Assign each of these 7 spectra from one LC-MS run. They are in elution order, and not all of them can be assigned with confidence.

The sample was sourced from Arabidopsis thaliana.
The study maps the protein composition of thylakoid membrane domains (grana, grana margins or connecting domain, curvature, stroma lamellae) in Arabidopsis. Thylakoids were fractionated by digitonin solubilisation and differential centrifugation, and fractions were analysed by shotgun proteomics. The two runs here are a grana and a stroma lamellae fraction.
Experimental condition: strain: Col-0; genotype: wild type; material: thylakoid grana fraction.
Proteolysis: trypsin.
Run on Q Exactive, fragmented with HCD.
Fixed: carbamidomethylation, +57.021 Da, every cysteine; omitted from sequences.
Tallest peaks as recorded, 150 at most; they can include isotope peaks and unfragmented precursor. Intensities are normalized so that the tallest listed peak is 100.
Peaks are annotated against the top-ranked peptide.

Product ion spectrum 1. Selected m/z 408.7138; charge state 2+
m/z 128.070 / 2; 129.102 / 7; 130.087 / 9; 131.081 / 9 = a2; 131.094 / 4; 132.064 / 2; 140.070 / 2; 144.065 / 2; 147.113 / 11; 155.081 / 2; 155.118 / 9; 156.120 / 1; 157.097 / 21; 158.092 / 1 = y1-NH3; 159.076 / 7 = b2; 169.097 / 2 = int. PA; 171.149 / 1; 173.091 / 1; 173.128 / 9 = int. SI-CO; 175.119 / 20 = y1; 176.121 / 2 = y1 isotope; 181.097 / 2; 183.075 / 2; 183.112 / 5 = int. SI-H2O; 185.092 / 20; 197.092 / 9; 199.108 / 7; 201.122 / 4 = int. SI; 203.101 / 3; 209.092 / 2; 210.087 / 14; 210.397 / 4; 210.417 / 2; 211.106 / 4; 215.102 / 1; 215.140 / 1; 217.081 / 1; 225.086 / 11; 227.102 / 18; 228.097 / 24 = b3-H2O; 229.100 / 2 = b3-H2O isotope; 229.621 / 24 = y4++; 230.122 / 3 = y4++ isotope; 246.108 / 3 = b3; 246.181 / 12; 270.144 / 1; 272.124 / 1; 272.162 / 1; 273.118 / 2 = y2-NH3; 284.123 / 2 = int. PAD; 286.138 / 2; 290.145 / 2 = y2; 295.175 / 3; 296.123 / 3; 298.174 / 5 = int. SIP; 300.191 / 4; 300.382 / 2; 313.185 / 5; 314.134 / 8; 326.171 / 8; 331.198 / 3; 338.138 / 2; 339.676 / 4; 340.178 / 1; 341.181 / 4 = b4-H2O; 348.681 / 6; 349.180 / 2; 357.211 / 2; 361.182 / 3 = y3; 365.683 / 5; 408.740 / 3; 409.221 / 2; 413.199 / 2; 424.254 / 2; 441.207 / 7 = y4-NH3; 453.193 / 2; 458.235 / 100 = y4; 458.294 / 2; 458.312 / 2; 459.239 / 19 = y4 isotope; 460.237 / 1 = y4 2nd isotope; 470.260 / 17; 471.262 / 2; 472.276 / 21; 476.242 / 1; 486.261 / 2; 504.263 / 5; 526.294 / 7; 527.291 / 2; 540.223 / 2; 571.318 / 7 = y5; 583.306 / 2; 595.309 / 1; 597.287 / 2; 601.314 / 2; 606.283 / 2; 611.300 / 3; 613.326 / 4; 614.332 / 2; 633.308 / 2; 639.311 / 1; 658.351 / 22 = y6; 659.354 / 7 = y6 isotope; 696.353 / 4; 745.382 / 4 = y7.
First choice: ASSIPADR (0.99)
Mods: none; Elemental formula: C33H57N11O13; Monoisotopic mass: 815.4137 Da; Precursor mass error: -0.8 ppm; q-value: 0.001; Termini: one end was not made by the enzyme

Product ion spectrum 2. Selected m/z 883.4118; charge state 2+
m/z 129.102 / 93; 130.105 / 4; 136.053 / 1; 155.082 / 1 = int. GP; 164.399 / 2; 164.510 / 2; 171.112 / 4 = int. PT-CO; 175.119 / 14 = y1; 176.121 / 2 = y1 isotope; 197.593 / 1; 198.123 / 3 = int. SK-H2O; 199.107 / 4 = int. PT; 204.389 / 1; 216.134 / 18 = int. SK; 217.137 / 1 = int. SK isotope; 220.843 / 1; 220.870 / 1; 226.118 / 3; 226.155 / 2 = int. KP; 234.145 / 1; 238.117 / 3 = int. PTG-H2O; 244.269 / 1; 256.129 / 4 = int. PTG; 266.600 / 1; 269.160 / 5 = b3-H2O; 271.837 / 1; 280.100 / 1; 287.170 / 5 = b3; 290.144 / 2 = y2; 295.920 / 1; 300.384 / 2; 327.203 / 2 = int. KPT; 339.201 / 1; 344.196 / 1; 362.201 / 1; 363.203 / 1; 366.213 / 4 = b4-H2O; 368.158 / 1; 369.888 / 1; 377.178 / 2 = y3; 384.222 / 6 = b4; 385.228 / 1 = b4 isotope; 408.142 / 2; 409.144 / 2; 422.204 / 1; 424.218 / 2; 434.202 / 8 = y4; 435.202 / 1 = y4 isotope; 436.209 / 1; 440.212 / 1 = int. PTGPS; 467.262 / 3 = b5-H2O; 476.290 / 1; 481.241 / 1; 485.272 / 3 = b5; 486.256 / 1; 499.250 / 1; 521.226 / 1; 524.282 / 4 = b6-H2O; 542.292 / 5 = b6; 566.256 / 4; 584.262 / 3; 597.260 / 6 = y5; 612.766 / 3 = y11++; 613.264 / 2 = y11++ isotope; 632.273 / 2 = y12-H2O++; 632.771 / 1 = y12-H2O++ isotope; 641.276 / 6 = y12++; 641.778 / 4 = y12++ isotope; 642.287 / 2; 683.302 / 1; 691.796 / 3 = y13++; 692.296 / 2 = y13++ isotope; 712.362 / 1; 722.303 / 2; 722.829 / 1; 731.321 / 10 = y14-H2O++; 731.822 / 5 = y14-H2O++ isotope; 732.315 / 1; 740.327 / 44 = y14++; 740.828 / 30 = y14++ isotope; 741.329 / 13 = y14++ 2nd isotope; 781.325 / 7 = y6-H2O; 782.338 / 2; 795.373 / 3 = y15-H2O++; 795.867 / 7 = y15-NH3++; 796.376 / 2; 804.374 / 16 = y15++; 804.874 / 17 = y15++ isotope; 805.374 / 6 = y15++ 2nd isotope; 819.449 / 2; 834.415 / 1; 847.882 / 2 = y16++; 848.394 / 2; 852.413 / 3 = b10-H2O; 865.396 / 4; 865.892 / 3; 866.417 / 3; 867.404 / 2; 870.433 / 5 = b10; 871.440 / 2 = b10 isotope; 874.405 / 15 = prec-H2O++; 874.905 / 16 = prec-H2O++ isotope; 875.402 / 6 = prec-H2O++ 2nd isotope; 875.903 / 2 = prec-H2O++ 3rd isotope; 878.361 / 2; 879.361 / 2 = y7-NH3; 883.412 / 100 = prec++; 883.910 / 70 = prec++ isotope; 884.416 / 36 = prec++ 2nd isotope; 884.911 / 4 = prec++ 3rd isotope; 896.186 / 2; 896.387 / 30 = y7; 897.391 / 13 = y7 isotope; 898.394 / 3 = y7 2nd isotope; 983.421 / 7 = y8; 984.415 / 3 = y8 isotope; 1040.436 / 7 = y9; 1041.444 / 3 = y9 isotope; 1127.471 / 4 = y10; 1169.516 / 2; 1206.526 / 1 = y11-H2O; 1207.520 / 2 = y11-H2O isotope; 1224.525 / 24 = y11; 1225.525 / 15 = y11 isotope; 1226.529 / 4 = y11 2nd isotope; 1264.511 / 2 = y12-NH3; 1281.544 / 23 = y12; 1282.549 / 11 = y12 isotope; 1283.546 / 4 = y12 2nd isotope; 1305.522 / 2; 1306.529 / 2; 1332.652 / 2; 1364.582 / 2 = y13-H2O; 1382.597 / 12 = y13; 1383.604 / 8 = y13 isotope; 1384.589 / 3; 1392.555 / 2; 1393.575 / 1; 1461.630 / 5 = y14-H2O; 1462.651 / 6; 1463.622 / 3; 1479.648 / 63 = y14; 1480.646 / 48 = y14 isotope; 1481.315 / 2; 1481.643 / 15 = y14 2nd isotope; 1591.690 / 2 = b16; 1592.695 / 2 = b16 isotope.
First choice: ASKPTGPSGSPW[Oxidation]YGSDR (0.65); or ASKPTGPSGSP[Oxidation]WYGSDR (0.10); or another sequence or form (0.25)

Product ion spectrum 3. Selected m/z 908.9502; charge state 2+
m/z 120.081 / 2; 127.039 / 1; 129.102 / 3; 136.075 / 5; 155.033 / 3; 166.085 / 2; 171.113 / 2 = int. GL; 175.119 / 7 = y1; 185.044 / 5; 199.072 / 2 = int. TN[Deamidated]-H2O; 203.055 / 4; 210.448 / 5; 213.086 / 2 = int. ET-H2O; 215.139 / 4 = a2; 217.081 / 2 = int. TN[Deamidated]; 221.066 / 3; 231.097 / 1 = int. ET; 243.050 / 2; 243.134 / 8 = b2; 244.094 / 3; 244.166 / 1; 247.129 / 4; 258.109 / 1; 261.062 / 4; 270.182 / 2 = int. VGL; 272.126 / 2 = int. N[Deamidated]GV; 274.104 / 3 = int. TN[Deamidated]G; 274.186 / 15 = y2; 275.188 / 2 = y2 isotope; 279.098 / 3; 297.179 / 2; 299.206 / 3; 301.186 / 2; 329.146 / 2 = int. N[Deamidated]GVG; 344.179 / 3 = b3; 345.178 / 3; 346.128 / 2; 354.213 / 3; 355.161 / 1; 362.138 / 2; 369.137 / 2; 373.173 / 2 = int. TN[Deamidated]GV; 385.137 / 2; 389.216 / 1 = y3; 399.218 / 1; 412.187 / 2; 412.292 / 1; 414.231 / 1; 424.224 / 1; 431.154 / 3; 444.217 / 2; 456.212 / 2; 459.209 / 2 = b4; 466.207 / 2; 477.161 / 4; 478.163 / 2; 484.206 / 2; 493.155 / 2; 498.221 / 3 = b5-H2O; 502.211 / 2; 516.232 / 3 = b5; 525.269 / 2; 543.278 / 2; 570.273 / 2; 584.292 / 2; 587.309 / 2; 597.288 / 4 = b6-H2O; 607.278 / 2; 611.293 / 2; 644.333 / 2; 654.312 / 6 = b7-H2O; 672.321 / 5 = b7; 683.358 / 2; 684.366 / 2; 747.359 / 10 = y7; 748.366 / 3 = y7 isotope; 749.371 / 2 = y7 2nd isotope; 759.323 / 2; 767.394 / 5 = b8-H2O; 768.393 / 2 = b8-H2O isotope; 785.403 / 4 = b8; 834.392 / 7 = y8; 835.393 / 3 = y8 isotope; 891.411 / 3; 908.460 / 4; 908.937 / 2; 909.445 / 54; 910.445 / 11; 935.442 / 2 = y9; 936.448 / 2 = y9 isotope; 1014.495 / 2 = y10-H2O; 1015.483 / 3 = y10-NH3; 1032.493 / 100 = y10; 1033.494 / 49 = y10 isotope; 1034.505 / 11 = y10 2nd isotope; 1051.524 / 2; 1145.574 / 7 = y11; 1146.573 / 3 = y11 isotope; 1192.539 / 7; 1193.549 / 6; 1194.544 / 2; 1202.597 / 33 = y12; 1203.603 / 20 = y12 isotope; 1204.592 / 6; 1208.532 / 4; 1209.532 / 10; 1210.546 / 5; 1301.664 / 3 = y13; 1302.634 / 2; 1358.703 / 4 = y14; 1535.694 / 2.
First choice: LETN[Deamidated]GVGLPTSPSSSDVR (0.99)
Mods: deamidation on N4; Elemental formula: C75H125N21O31; Monoisotopic mass: 1815.8850 Da; Precursor mass error: +0.4 ppm; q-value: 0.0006

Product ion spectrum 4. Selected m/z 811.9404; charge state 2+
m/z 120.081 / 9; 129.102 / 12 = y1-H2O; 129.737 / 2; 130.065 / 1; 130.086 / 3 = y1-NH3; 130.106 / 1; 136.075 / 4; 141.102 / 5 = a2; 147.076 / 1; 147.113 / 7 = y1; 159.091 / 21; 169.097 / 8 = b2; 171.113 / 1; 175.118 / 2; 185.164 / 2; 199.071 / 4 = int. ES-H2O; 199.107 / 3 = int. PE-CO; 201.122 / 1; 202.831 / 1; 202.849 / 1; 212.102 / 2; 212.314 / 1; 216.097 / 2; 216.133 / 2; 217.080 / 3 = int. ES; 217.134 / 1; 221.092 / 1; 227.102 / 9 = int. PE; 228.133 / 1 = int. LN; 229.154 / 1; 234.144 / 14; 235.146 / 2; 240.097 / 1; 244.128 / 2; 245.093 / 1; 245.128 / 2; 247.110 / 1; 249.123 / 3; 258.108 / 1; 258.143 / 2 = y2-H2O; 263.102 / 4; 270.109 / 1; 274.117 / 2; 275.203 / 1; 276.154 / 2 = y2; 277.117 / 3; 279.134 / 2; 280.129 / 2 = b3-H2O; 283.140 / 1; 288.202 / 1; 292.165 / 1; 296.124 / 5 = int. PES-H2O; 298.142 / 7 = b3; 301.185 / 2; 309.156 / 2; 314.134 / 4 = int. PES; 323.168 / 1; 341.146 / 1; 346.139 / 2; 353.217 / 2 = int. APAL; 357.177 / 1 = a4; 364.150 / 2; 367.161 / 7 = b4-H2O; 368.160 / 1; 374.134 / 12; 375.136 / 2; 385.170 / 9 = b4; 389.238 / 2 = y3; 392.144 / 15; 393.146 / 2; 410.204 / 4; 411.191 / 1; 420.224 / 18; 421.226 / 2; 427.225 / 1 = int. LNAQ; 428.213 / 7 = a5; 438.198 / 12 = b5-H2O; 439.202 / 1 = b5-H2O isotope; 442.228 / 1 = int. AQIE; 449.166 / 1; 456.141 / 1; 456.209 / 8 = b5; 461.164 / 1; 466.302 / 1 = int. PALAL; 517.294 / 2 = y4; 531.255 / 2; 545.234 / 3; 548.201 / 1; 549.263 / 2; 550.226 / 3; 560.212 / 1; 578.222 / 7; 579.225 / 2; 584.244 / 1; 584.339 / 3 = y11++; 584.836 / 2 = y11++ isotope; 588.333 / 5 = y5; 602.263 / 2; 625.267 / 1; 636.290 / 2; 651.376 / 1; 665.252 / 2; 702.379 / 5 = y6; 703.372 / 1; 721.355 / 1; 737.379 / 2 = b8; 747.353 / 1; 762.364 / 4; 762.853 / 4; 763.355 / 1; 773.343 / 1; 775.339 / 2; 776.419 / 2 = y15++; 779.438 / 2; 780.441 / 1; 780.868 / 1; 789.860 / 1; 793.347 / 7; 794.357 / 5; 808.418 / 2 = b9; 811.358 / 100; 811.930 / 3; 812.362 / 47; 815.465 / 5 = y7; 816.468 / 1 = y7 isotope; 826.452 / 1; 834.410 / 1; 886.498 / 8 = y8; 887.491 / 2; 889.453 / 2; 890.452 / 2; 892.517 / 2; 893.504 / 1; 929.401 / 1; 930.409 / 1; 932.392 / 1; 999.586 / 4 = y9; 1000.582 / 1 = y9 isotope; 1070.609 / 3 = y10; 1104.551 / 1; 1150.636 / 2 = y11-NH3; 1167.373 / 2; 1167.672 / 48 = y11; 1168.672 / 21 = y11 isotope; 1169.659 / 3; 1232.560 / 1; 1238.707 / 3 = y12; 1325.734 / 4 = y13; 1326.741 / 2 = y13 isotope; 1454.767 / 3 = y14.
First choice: APESAPALALNAQIEK (0.99)
Mods: none; Elemental formula: C71H119N19O24; Monoisotopic mass: 1621.8675 Da; Precursor mass error: -0.8 ppm; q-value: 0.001; Termini: one end was not made by the enzyme

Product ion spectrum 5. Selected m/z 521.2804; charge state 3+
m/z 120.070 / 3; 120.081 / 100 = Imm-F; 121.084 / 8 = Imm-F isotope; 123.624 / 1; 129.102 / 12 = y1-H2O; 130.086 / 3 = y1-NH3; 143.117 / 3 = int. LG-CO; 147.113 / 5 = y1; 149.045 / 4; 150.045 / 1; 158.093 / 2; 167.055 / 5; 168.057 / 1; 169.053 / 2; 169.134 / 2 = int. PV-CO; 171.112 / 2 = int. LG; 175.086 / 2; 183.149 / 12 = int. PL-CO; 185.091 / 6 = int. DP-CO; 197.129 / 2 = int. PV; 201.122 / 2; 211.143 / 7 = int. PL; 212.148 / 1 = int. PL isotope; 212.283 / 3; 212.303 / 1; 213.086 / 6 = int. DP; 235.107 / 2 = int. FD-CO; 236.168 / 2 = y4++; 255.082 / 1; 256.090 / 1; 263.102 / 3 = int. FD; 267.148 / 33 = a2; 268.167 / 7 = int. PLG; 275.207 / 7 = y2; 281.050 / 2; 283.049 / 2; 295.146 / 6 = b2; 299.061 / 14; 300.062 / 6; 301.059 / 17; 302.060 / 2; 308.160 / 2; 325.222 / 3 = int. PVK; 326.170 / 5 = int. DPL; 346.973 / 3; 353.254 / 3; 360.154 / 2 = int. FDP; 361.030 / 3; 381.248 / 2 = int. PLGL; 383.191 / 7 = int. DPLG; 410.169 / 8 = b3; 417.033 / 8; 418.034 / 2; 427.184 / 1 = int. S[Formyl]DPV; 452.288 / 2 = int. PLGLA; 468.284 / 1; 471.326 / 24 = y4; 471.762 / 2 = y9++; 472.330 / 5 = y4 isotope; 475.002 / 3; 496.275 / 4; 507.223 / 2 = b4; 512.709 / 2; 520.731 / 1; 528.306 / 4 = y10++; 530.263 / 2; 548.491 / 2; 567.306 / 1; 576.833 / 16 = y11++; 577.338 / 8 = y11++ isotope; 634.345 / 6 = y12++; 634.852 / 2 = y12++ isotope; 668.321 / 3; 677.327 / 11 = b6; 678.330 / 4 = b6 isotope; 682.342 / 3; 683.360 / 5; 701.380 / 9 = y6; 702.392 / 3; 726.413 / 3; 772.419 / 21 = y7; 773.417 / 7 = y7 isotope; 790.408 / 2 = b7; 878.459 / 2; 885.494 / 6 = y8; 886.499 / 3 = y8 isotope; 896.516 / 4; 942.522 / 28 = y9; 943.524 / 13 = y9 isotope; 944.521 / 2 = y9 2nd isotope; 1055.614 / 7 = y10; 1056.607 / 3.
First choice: FFDPLGLAS[Formyl]DPVKK (0.90)
Mods: formylation on S9; Elemental formula: C74H112N16O21; Monoisotopic mass: 1560.8188 Da; Precursor mass error: +0.4 ppm; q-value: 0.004

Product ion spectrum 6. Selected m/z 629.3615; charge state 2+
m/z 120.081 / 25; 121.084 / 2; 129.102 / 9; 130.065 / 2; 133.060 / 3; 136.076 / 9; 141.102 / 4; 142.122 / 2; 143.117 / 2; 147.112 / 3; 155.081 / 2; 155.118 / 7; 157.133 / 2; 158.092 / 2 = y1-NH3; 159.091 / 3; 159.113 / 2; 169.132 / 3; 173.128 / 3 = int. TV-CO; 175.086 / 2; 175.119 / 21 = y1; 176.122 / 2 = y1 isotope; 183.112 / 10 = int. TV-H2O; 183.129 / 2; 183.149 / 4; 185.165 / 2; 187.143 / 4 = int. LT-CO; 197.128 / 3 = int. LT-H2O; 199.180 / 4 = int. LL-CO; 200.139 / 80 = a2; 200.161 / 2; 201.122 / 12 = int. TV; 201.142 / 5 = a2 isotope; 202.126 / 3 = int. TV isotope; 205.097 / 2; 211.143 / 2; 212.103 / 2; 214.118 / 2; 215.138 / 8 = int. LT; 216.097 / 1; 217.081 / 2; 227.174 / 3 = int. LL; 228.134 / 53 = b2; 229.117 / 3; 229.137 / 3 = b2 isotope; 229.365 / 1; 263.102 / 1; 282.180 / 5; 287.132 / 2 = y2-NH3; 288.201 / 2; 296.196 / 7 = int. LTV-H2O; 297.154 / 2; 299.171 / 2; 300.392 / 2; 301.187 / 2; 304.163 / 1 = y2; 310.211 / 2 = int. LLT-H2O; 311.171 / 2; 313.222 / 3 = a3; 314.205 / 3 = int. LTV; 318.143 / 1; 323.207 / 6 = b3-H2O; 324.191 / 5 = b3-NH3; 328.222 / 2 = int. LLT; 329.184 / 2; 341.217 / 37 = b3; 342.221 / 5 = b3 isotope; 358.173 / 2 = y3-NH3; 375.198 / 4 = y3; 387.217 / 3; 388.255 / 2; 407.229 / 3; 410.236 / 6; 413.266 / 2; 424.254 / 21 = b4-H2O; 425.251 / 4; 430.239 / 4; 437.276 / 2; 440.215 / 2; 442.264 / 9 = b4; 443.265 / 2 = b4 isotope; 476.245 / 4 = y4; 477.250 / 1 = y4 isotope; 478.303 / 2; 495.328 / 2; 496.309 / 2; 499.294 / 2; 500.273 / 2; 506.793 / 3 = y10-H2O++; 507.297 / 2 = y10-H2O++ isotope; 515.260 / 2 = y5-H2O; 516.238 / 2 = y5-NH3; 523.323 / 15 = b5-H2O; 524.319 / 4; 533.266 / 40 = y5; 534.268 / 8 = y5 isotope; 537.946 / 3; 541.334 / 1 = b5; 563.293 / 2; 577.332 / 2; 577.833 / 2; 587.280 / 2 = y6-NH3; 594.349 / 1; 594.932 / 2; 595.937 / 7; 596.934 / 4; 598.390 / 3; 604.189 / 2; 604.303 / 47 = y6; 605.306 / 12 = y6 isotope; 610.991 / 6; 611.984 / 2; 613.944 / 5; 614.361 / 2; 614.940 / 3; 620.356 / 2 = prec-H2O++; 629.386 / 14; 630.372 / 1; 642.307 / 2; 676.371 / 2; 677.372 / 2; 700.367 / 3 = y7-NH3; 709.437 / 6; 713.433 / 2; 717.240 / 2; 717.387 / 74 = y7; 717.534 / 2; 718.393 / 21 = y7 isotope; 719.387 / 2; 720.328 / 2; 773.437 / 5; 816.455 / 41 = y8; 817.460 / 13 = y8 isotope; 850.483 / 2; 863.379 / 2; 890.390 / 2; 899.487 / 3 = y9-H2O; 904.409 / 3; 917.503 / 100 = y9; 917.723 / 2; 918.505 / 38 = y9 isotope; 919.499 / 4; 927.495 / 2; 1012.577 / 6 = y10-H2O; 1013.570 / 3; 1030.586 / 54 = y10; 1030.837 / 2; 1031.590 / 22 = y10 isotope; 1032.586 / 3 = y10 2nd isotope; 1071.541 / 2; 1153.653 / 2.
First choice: NLLTVIAGTAER (0.99)
Mods: none; Elemental formula: C54H96N16O18; Monoisotopic mass: 1256.7089 Da; Precursor mass error: -0.3 ppm; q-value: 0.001; Termini: one end was not made by the enzyme

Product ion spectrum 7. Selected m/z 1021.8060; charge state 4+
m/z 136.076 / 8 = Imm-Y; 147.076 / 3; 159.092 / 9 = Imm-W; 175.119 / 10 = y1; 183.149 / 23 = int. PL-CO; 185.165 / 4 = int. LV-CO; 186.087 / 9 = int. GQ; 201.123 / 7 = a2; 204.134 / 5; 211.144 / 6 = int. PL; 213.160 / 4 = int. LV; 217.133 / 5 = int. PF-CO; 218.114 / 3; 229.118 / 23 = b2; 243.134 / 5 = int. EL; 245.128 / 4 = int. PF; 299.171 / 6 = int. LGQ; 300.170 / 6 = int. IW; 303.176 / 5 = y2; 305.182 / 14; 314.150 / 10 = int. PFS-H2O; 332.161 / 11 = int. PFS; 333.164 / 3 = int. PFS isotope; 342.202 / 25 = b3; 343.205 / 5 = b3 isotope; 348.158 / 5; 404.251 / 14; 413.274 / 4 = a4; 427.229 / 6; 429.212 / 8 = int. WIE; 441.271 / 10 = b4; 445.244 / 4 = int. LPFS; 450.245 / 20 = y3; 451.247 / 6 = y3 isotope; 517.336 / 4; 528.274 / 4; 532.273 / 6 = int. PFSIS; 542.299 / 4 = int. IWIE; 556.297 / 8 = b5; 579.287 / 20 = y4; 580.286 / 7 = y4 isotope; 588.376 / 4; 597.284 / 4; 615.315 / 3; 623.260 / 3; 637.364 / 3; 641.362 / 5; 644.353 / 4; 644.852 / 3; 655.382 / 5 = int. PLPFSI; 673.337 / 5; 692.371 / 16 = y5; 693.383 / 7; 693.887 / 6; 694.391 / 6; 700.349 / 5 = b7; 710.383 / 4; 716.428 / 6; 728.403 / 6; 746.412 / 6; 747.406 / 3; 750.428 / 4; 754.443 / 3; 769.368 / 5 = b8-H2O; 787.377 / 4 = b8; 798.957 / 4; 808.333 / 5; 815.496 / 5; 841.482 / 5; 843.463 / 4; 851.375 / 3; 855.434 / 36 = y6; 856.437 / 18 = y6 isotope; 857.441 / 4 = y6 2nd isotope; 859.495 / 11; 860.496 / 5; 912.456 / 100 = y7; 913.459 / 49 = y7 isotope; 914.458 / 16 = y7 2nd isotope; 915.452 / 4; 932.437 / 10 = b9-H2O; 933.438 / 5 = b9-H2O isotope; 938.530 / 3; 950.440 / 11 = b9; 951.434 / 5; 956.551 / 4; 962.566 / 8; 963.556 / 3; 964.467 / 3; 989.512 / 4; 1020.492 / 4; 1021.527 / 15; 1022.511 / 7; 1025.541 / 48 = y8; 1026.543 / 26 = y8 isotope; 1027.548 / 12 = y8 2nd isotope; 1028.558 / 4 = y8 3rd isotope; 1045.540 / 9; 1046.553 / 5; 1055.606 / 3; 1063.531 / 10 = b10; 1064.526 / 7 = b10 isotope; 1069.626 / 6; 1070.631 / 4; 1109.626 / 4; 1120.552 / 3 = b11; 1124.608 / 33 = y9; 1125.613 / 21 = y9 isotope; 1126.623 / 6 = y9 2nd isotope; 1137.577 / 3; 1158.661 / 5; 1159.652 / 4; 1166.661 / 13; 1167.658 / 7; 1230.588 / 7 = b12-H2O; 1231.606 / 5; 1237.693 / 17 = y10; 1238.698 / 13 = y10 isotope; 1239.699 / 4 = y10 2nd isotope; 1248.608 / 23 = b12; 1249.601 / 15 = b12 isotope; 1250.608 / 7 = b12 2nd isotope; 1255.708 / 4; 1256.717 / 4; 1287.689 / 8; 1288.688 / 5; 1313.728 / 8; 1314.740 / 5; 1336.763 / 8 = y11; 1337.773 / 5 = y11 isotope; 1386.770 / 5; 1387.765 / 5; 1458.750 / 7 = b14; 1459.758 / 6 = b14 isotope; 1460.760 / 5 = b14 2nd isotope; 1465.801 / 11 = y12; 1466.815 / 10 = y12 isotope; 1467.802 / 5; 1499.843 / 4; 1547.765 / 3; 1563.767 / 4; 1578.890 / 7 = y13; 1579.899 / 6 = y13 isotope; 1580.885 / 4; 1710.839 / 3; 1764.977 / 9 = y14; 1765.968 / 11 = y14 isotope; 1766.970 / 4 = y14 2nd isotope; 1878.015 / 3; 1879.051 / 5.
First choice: VELVDGSSYLGQPLPFSISTLIWIEVLVIGYIEFQR at M+3 (0.99)
Mods: none; Elemental formula: C194H298N42O54; Monoisotopic mass: 4080.1864 Da; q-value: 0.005